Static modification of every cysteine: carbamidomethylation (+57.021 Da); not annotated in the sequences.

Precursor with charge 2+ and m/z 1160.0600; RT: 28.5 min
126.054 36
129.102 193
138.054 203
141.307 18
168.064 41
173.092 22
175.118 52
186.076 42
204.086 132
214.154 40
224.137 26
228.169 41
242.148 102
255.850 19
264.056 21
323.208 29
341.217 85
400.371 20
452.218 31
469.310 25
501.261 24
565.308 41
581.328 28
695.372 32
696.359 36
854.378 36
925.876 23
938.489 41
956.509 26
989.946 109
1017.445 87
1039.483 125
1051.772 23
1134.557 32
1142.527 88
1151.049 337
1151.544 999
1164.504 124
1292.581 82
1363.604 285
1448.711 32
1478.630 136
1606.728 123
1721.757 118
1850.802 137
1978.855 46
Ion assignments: y1 +R = 175.118 | y3 +NY = 452.218 | y4 +L = 565.308 | y6 +CE = 854.378 | y7 +Y = 1017.445 | y8 +F = 1164.504 | y9 +Q = 1292.581 | y10 +A = 1363.604 | y11 +D = 1478.630 | y12 +K = 1606.728 | y13 +D = 1721.757 | y14 +E = 1850.802 | y15++ +K = 989.946 | y16++ +V = 1039.483 | b2 +QL = 242.148 | b3 +V = 341.217 | b4 +K = 469.310 | b8 = 956.509 | b2-H2O = 224.137 | b3-H2O = 323.208 | b5-NH3 = 581.328 | b6-H2O = 695.372 | b6-NH3 = 696.359 | b8-H2O = 938.489 | b12-NH3 = 1448.711 | a2 = 214.154 | prec-H2O++ = 1151.049 | prec-NH3++ = 1151.544 | int(VK) = 228.169 | int(KEDK) = 501.261
Sequence: QLVKEDKDAQFYCELNYR 0.99
PTMs: only the fixed ones | Formula: C102H155N27O33S | Protein match: Cell surface glycoprotein MUC18 (MCAM, P43121) | Residues: 211-228 | Species: Homo sapiens

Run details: Species sampled: Homo sapiens. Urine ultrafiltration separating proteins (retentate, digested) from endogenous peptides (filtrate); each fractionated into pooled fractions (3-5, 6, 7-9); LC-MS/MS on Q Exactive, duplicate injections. The data were collected using HCD fragmentation.